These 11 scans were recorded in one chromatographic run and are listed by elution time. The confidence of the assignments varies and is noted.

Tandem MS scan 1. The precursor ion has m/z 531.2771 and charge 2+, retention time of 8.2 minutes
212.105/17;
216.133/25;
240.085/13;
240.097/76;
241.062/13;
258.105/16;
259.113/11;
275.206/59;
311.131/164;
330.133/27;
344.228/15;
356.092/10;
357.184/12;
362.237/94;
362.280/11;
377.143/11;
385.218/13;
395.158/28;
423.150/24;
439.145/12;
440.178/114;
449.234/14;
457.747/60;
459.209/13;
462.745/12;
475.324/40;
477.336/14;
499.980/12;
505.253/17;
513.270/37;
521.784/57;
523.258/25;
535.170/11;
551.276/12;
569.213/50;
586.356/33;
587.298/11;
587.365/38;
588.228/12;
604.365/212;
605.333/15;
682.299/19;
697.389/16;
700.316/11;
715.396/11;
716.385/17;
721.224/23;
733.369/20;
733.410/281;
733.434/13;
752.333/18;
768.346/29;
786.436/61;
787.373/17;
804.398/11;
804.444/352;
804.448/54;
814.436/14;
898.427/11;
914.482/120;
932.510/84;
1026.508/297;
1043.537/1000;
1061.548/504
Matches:
1. Q(+0.98)QAEEISKK (98%)
Ions assigned:
212.105/17 <?>;
216.133/25 <?>;
240.085/13 <?>;
240.097/76 <b2-18>;
241.062/13 <?>;
258.105/16 <b2>;
259.113/11 <?>;
275.206/59 <y2>;
311.131/164 <b3-18>;
330.133/27 <?>;
344.228/15 <y3-18>;
356.092/10 <?>;
357.184/12 <?>;
362.237/94 <y3>;
362.280/11 <?>;
377.143/11 <?>;
385.218/13 <?>;
395.158/28 <?>;
423.150/24 <?>;
439.145/12 <?>;
440.178/114 <b4-18>;
449.234/14 <?>;
457.747/60 <y8-18^2>;
459.209/13 <internal EEIS>;
462.745/12 <?>;
475.324/40 <y4>;
477.336/14 <?>;
499.980/12 <?>;
505.253/17 <?>;
513.270/37 <?>;
521.784/57 <?>;
523.258/25 <?>;
535.170/11 <?>;
551.276/12 <?>;
569.213/50 <b5-18>;
586.356/33 <y5-18>;
587.298/11 <?>;
587.365/38 <?>;
588.228/12 <?>;
604.365/212 <y5>;
605.333/15 <?>;
682.299/19 <b6-18>;
697.389/16 <?>;
700.316/11 <b6>;
715.396/11 <y6-18>;
716.385/17 <y6-17>;
721.224/23 <?>;
733.369/20 <?>;
733.410/281 <y6>;
733.434/13 <?>;
752.333/18 <?>;
768.346/29 <?>;
786.436/61 <y7-18>;
787.373/17 <?>;
804.398/11 <?>;
804.444/352 <?>;
804.448/54 <y7>;
814.436/14 <?>;
898.427/11 <b8-17>;
914.482/120 <y8-18>;
932.510/84 <y8>;
1026.508/297 <?>;
1043.537/1000 <?>;
1061.548/504 <parent>

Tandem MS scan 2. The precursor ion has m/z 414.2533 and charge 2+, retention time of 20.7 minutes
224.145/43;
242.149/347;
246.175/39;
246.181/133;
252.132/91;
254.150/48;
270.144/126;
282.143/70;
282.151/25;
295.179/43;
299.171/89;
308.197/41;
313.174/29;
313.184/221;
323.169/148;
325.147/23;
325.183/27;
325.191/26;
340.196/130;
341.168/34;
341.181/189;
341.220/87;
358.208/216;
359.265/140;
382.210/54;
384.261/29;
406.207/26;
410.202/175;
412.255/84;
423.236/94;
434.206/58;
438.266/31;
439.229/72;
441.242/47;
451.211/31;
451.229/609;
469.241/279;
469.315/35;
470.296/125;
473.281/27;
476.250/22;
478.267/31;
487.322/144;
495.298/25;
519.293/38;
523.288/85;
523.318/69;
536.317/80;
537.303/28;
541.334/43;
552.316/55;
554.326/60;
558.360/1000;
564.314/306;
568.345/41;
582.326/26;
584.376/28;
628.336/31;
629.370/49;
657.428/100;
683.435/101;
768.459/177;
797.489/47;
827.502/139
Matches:
1. ST(-18.01)VAQIVK (50%)
2. S(-18.01)TVAQIVK (40%)
Localization is not certain.
Ions assigned (first sequence):
224.145/43 <?>;
242.149/347 <a3>;
246.175/39 <?>;
246.181/133 <y2>;
252.132/91 <b3-18>;
254.150/48 <internal T(-18.01)VA>;
270.144/126 <b3>;
282.143/70 <?>;
282.151/25 <?>;
295.179/43 <?>;
299.171/89 <internal VAQ>;
308.197/41 <?>;
313.174/29 <?>;
313.184/221 <a4>;
323.169/148 <b4-18>;
325.147/23 <?>;
325.183/27 <?>;
325.191/26 <?>;
340.196/130 <?>;
341.168/34 <?>;
341.181/189 <b4>;
341.220/87 <internal QIV>;
358.208/216 <?>;
359.265/140 <y3>;
382.210/54 <internal T(-18.01)VAQ>;
384.261/29 <?>;
406.207/26 <?>;
410.202/175 <?>;
412.255/84 <internal VAQI>;
423.236/94 <?>;
434.206/58 <?>;
438.266/31 <?>;
439.229/72 <?>;
441.242/47 <a5>;
451.211/31 <?>;
451.229/609 <b5-18>;
469.241/279 <b5>;
469.315/35 <y4-18>;
470.296/125 <y4-17>;
473.281/27 <?>;
476.250/22 <?>;
478.267/31 <?>;
487.322/144 <y4>;
495.298/25 <?>;
519.293/38 <?>;
523.288/85 <?>;
523.318/69 <?>;
536.317/80 <?>;
537.303/28 <?>;
541.334/43 <y5-17>;
552.316/55 <?>;
554.326/60 <a6>;
558.360/1000 <y5>;
564.314/306 <b6-18>;
568.345/41 <?>;
582.326/26 <b6>;
584.376/28 <?>;
628.336/31 <?>;
629.370/49 <?>;
657.428/100 <y6>;
683.435/101 <?>;
768.459/177 <?>;
797.489/47 <?>;
827.502/139 <parent>

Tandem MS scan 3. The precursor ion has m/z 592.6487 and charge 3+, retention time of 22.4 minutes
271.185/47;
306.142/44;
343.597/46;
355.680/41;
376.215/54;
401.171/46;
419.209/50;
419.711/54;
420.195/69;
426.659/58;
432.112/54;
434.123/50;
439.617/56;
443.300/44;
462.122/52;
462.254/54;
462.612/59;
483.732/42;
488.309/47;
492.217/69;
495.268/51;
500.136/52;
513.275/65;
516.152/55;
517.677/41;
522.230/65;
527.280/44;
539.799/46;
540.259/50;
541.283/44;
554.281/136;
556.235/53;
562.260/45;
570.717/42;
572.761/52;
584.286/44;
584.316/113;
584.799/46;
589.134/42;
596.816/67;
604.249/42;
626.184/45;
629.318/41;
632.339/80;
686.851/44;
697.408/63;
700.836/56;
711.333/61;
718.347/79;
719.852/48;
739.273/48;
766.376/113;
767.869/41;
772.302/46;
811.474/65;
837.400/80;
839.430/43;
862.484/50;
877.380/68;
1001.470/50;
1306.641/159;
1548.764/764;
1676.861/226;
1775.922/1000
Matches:
1. VKLEN(+0.98)DHEIIAHTAGK (95%)
Ions assigned:
271.185/47 <?>;
306.142/44 <?>;
343.597/46 <?>;
355.680/41 <?>;
376.215/54 <y4>;
401.171/46 <?>;
419.209/50 <b7^2>;
419.711/54 <?>;
420.195/69 <?>;
426.659/58 <?>;
432.112/54 <?>;
434.123/50 <?>;
439.617/56 <?>;
443.300/44 <?>;
462.122/52 <?>;
462.254/54 <?>;
462.612/59 <?>;
483.732/42 <b8^2>;
488.309/47 <?>;
492.217/69 <?>;
495.268/51 <y5-18>;
500.136/52 <?>;
513.275/65 <y5>;
516.152/55 <?>;
517.677/41 <?>;
522.230/65 <?>;
527.280/44 <?>;
539.799/46 <?>;
540.259/50 <?>;
541.283/44 <?>;
554.281/136 <?>;
556.235/53 <?>;
562.260/45 <?>;
570.717/42 <?>;
572.761/52 <?>;
584.286/44 <?>;
584.316/113 <y6>;
584.799/46 <?>;
589.134/42 <?>;
596.816/67 <b10^2>;
604.249/42 <?>;
626.184/45 <?>;
629.318/41 <?>;
632.339/80 <b11^2>;
686.851/44 <?>;
697.408/63 <y7>;
700.836/56 <?>;
711.333/61 <?>;
718.347/79 <y13^2>;
719.852/48 <?>;
739.273/48 <?>;
766.376/113 <y14-17^2>;
767.869/41 <?>;
772.302/46 <?>;
811.474/65 <?>;
837.400/80 <b7>;
839.430/43 <?>;
862.484/50 <?>;
877.380/68 <?>;
1001.470/50 <?>;
1306.641/159 <y12>;
1548.764/764 <y14>;
1676.861/226 <y15>;
1775.922/1000 <parent>

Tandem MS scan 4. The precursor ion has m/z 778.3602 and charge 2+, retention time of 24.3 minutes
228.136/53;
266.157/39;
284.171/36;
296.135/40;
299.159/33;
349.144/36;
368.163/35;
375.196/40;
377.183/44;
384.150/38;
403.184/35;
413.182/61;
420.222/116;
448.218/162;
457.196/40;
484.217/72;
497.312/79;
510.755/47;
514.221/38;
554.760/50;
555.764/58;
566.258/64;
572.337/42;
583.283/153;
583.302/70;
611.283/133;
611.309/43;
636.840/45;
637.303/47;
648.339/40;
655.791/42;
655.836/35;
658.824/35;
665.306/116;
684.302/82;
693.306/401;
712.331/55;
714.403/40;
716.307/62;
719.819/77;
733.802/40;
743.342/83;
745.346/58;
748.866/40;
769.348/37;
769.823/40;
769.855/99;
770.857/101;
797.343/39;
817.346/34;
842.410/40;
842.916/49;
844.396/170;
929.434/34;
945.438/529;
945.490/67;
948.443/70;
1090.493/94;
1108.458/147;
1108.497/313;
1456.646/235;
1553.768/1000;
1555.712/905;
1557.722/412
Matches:
1. VAGGYYTTDGFS(-18.01)AHK (40%)
2. VAGGYYTTD(-18.01)GFSAHK (40%)
3. VAGGYYTT(-18.01)DGFSAHK (5%)
4. other (15%)
Localization is not certain.
Ions assigned (first sequence):
228.136/53 <b3>;
266.157/39 <?>;
284.171/36 <y2>;
296.135/40 <?>;
299.159/33 <?>;
349.144/36 <?>;
368.163/35 <?>;
375.196/40 <?>;
377.183/44 <?>;
384.150/38 <?>;
403.184/35 <?>;
413.182/61 <?>;
420.222/116 <a5>;
448.218/162 <b5>;
457.196/40 <?>;
484.217/72 <?>;
497.312/79 <?>;
510.755/47 <?>;
514.221/38 <?>;
554.760/50 <y10^2>;
555.764/58 <?>;
566.258/64 <?>;
572.337/42 <?>;
583.283/153 <a6>;
583.302/70 <?>;
611.283/133 <b6>;
611.309/43 <?>;
636.840/45 <?>;
637.303/47 <?>;
648.339/40 <?>;
655.791/42 <y12-18^2>;
655.836/35 <?>;
658.824/35 <?>;
665.306/116 <?>;
684.302/82 <y13-18^2>;
693.306/401 <y13^2>;
712.331/55 <b7>;
714.403/40 <?>;
716.307/62 <?>;
719.819/77 <y14-18^2>;
733.802/40 <?>;
743.342/83 <y7>;
745.346/58 <?>;
748.866/40 <?>;
769.348/37 <parent-18^2>;
769.823/40 <?>;
769.855/99 <parent-17^2>;
770.857/101 <?>;
797.343/39 <?>;
817.346/34 <?>;
842.410/40 <?>;
842.916/49 <?>;
844.396/170 <y8>;
929.434/34 <?>;
945.438/529 <y9>;
945.490/67 <?>;
948.443/70 <?>;
1090.493/94 <y10-18>;
1108.458/147 <?>;
1108.497/313 <y10>;
1456.646/235 <y14>;
1553.768/1000 <?>;
1555.712/905 <parent>;
1557.722/412 <?>

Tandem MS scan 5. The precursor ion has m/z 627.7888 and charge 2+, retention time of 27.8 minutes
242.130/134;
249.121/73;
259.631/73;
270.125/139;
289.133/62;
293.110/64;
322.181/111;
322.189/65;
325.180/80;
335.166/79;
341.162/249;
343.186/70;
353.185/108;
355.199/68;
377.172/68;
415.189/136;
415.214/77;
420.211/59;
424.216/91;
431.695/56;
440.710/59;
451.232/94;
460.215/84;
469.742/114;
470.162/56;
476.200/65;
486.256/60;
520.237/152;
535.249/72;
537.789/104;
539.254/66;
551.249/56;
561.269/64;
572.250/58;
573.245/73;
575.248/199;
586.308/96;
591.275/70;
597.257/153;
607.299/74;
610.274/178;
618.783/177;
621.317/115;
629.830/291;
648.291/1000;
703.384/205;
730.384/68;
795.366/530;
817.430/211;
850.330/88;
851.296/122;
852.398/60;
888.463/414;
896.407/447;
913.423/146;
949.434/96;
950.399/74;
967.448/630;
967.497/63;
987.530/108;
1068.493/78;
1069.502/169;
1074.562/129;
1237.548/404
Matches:
1. WTATFGAESER (99%)
Ions assigned:
242.130/134 <?>;
249.121/73 <?>;
259.631/73 <?>;
270.125/139 <b2-18>;
289.133/62 <?>;
293.110/64 <?>;
322.181/111 <?>;
322.189/65 <?>;
325.180/80 <?>;
335.166/79 <?>;
341.162/249 <b3-18>;
343.186/70 <?>;
353.185/108 <?>;
355.199/68 <?>;
377.172/68 <?>;
415.189/136 <?>;
415.214/77 <?>;
420.211/59 <?>;
424.216/91 <?>;
431.695/56 <?>;
440.710/59 <?>;
451.232/94 <?>;
460.215/84 <b4>;
469.742/114 <?>;
470.162/56 <?>;
476.200/65 <?>;
486.256/60 <?>;
520.237/152 <y4>;
535.249/72 <?>;
537.789/104 <?>;
539.254/66 <?>;
551.249/56 <?>;
561.269/64 <?>;
572.250/58 <?>;
573.245/73 <?>;
575.248/199 <?>;
586.308/96 <?>;
591.275/70 <y5>;
597.257/153 <?>;
607.299/74 <b5>;
610.274/178 <?>;
618.783/177 <parent-18^2>;
621.317/115 <?>;
629.830/291 <?>;
648.291/1000 <y6>;
703.384/205 <?>;
730.384/68 <?>;
795.366/530 <y7>;
817.430/211 <?>;
850.330/88 <?>;
851.296/122 <?>;
852.398/60 <?>;
888.463/414 <?>;
896.407/447 <y8>;
913.423/146 <?>;
949.434/96 <y9-18>;
950.399/74 <?>;
967.448/630 <y9>;
967.497/63 <?>;
987.530/108 <?>;
1068.493/78 <y10>;
1069.502/169 <?>;
1074.562/129 <?>;
1237.548/404 <?>

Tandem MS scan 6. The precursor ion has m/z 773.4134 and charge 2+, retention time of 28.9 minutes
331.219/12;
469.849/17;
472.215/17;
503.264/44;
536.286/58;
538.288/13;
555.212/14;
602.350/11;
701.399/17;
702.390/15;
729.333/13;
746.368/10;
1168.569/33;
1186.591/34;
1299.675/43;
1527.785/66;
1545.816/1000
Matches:
1. FVLNGAVVQN(+0.98)GDRR (65%)
2. FVLN(+0.98)GAVVQNGDRR (20%)
3. other (15%)
Localization is not certain.
Ions assigned (first sequence):
331.219/12 <y2>;
469.849/17 <?>;
472.215/17 <?>;
503.264/44 <y4>;
536.286/58 <?>;
538.288/13 <?>;
555.212/14 <?>;
602.350/11 <?>;
701.399/17 <b7>;
702.390/15 <?>;
729.333/13 <y6-17>;
746.368/10 <y6>;
1168.569/33 <y11-18>;
1186.591/34 <y11>;
1299.675/43 <y12>;
1527.785/66 <?>;
1545.816/1000 <parent>

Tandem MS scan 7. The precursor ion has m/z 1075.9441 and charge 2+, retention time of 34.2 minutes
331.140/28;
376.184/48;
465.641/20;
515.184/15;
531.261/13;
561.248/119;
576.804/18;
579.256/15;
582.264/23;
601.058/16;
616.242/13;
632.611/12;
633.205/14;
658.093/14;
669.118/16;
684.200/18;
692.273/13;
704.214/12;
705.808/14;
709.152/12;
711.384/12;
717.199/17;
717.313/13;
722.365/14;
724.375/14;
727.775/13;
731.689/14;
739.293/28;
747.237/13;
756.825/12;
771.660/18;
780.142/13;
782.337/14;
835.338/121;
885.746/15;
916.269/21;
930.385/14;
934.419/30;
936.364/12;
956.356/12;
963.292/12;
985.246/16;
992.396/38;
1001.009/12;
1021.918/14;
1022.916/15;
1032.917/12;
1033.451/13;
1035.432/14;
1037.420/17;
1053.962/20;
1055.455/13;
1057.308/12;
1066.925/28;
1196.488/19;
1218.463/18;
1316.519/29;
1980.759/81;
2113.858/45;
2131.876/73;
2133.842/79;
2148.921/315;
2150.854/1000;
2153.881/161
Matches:
1. AVC(+57.02)TFC(+57.02)DTDFVGTDGEN(+0.98)GGK (60%)
2. other (40%)
Ions assigned:
331.140/28 <b3>;
376.184/48 <y4>;
465.641/20 <?>;
515.184/15 <?>;
531.261/13 <?>;
561.248/119 <b5-18>;
576.804/18 <?>;
579.256/15 <b5>;
582.264/23 <?>;
601.058/16 <?>;
616.242/13 <?>;
632.611/12 <?>;
633.205/14 <?>;
658.093/14 <?>;
669.118/16 <?>;
684.200/18 <?>;
692.273/13 <?>;
704.214/12 <?>;
705.808/14 <?>;
709.152/12 <?>;
711.384/12 <?>;
717.199/17 <?>;
717.313/13 <?>;
722.365/14 <?>;
724.375/14 <?>;
727.775/13 <?>;
731.689/14 <?>;
739.293/28 <b6>;
747.237/13 <?>;
756.825/12 <?>;
771.660/18 <?>;
780.142/13 <?>;
782.337/14 <?>;
835.338/121 <y9>;
885.746/15 <?>;
916.269/21 <?>;
930.385/14 <?>;
934.419/30 <y10>;
936.364/12 <?>;
956.356/12 <?>;
963.292/12 <?>;
985.246/16 <?>;
992.396/38 <?>;
1001.009/12 <?>;
1021.918/14 <?>;
1022.916/15 <?>;
1032.917/12 <?>;
1033.451/13 <?>;
1035.432/14 <?>;
1037.420/17 <?>;
1053.962/20 <?>;
1055.455/13 <?>;
1057.308/12 <?>;
1066.925/28 <parent-18^2>;
1196.488/19 <y12>;
1218.463/18 <?>;
1316.519/29 <b11>;
1980.759/81 <y18>;
2113.858/45 <?>;
2131.876/73 <?>;
2133.842/79 <?>;
2148.921/315 <?>;
2150.854/1000 <parent>;
2153.881/161 <?>

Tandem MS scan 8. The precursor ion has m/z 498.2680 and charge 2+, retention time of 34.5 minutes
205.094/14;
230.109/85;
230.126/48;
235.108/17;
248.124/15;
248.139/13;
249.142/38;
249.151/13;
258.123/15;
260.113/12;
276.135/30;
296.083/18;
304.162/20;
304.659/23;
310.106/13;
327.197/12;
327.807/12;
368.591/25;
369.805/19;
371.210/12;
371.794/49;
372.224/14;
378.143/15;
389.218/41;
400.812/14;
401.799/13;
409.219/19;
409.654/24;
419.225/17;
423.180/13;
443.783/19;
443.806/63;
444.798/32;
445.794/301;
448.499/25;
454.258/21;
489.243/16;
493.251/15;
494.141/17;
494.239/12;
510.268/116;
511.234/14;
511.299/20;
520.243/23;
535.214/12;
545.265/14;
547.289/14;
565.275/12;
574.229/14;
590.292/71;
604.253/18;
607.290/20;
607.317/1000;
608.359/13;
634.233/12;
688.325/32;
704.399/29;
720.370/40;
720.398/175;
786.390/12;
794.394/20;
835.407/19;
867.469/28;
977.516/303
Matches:
1. QFIPTSFR (99%)
Ions assigned:
205.094/14 <?>;
230.109/85 <?>;
230.126/48 <?>;
235.108/17 <internal SF>;
248.124/15 <?>;
248.139/13 <a2>;
249.142/38 <?>;
249.151/13 <?>;
258.123/15 <b2-18>;
260.113/12 <?>;
276.135/30 <b2>;
296.083/18 <?>;
304.162/20 <y5^2>;
304.659/23 <?>;
310.106/13 <?>;
327.197/12 <?>;
327.807/12 <?>;
368.591/25 <?>;
369.805/19 <?>;
371.210/12 <b3-18>;
371.794/49 <?>;
372.224/14 <?>;
378.143/15 <?>;
389.218/41 <b3>;
400.812/14 <?>;
401.799/13 <?>;
409.219/19 <y3>;
409.654/24 <?>;
419.225/17 <?>;
423.180/13 <?>;
443.783/19 <?>;
443.806/63 <?>;
444.798/32 <?>;
445.794/301 <?>;
448.499/25 <?>;
454.258/21 <?>;
489.243/16 <?>;
493.251/15 <?>;
494.141/17 <?>;
494.239/12 <?>;
510.268/116 <y4>;
511.234/14 <?>;
511.299/20 <?>;
520.243/23 <?>;
535.214/12 <?>;
545.265/14 <?>;
547.289/14 <?>;
565.275/12 <?>;
574.229/14 <?>;
590.292/71 <y5-17>;
604.253/18 <?>;
607.290/20 <?>;
607.317/1000 <y5>;
608.359/13 <?>;
634.233/12 <?>;
688.325/32 <?>;
704.399/29 <?>;
720.370/40 <?>;
720.398/175 <y6>;
786.390/12 <?>;
794.394/20 <?>;
835.407/19 <?>;
867.469/28 <y7>;
977.516/303 <?>

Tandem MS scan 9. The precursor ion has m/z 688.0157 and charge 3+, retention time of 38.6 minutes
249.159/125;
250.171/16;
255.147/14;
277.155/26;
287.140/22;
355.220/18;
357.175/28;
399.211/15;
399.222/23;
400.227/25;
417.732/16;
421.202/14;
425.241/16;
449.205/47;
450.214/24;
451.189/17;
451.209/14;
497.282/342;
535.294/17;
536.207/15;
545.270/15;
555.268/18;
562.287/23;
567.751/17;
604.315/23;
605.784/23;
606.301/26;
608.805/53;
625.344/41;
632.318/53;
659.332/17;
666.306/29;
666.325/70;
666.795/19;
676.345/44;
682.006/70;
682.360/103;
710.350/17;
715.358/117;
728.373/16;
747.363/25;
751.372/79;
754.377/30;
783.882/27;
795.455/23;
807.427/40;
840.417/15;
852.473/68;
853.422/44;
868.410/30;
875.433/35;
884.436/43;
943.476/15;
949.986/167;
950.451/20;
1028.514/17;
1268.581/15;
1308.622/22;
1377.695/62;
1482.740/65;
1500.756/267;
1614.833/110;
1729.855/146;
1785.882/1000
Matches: unknown

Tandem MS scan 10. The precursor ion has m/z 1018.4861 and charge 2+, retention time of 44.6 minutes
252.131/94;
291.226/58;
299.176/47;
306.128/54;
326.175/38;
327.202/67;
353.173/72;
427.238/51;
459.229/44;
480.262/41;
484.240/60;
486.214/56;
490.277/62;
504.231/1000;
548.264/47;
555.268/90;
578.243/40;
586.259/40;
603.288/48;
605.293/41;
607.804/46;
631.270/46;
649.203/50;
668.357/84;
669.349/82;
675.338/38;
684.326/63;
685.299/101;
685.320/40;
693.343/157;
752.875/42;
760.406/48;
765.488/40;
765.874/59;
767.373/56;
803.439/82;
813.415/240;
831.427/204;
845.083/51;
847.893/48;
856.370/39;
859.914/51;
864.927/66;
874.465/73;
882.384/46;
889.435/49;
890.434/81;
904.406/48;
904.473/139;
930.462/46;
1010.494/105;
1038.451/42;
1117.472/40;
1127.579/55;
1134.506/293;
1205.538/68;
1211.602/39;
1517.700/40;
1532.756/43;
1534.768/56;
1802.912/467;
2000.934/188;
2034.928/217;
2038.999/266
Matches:
1. APSIGELYAPQSNGFPTATD (90%)
Ions assigned:
252.131/94 <?>;
291.226/58 <?>;
299.176/47 <?>;
306.128/54 <y3>;
326.175/38 <?>;
327.202/67 <?>;
353.173/72 <?>;
427.238/51 <?>;
459.229/44 <?>;
480.262/41 <?>;
484.240/60 <internal PSIGE>;
486.214/56 <y5-18>;
490.277/62 <?>;
504.231/1000 <y5>;
548.264/47 <?>;
555.268/90 <b6>;
578.243/40 <?>;
586.259/40 <?>;
603.288/48 <?>;
605.293/41 <?>;
607.804/46 <?>;
631.270/46 <?>;
649.203/50 <?>;
668.357/84 <b7>;
669.349/82 <?>;
675.338/38 <?>;
684.326/63 <?>;
685.299/101 <?>;
685.320/40 <?>;
693.343/157 <?>;
752.875/42 <?>;
760.406/48 <?>;
765.488/40 <?>;
765.874/59 <?>;
767.373/56 <?>;
803.439/82 <?>;
813.415/240 <b8-18>;
831.427/204 <b8>;
845.083/51 <?>;
847.893/48 <?>;
856.370/39 <?>;
859.914/51 <?>;
864.927/66 <?>;
874.465/73 <?>;
882.384/46 <?>;
889.435/49 <?>;
890.434/81 <?>;
904.406/48 <?>;
904.473/139 <?>;
930.462/46 <?>;
1010.494/105 <?>;
1038.451/42 <?>;
1117.472/40 <y11-17>;
1127.579/55 <b11>;
1134.506/293 <y11>;
1205.538/68 <y12>;
1211.602/39 <?>;
1517.700/40 <?>;
1532.756/43 <b15>;
1534.768/56 <?>;
1802.912/467 <?>;
2000.934/188 <?>;
2034.928/217 <?>;
2038.999/266 <?>

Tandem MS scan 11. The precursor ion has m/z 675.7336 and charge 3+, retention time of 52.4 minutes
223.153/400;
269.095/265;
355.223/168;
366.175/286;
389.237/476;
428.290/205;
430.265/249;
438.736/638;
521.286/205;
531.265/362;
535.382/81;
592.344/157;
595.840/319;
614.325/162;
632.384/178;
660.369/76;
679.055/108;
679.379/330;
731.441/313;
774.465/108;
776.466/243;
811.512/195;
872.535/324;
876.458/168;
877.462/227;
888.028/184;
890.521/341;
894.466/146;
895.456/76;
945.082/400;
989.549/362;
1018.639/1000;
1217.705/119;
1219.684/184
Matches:
1. HIIDLSQSIPLLHQALVK (90%)
Ions assigned:
223.153/400 <a2>;
269.095/265 <?>;
355.223/168 <?>;
366.175/286 <?>;
389.237/476 <?>;
428.290/205 <?>;
430.265/249 <?>;
438.736/638 <b8-18^2>;
521.286/205 <?>;
531.265/362 <?>;
535.382/81 <?>;
592.344/157 <b5>;
595.840/319 <?>;
614.325/162 <?>;
632.384/178 <?>;
660.369/76 <?>;
679.055/108 <?>;
679.379/330 <b6>;
731.441/313 <?>;
774.465/108 <?>;
776.466/243 <?>;
811.512/195 <?>;
872.535/324 <?>;
876.458/168 <b8-18>;
877.462/227 <?>;
888.028/184 <y16^2>;
890.521/341 <b16^2>;
894.466/146 <b8>;
895.456/76 <?>;
945.082/400 <?>;
989.549/362 <b9-18>;
1018.639/1000 <y9>;
1217.705/119 <b11>;
1219.684/184 <?>

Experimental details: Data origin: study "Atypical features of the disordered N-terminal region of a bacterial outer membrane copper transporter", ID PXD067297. Sampled organism(s): Caulobacter vibrioides NA1000. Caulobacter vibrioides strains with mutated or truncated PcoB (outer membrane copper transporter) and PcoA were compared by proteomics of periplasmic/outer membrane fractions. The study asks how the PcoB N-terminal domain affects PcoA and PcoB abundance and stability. Recorded for this sample: strain: NA1000; medium: PYE. Digested with trypsin. The instrument in this experiment was timsTOF Pro.